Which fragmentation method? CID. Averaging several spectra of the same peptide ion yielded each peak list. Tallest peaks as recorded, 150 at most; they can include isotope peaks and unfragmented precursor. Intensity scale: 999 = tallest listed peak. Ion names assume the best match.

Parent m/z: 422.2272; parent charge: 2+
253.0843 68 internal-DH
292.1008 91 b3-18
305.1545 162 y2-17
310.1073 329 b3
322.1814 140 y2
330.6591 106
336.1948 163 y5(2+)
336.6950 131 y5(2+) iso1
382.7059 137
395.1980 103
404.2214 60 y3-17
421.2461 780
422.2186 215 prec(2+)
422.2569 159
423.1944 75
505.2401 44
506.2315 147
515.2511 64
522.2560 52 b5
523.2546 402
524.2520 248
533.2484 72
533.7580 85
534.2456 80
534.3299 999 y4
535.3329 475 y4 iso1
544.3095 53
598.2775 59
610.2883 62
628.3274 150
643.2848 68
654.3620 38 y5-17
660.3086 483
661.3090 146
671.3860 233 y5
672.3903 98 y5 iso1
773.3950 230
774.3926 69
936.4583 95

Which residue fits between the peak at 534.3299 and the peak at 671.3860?
For a gap of 137.0561, the match is histidine (H), with residue mass 137.0589.

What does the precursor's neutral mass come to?
842.440 Da = 2 × (m/z − 1.00728).

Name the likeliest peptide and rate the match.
{"GDHIVFR": "strong, 95%"}

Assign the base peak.
m/z 534.3299 = y4; the last 4 residues (IVFR), charge 1+.

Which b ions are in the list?
b3 and b5.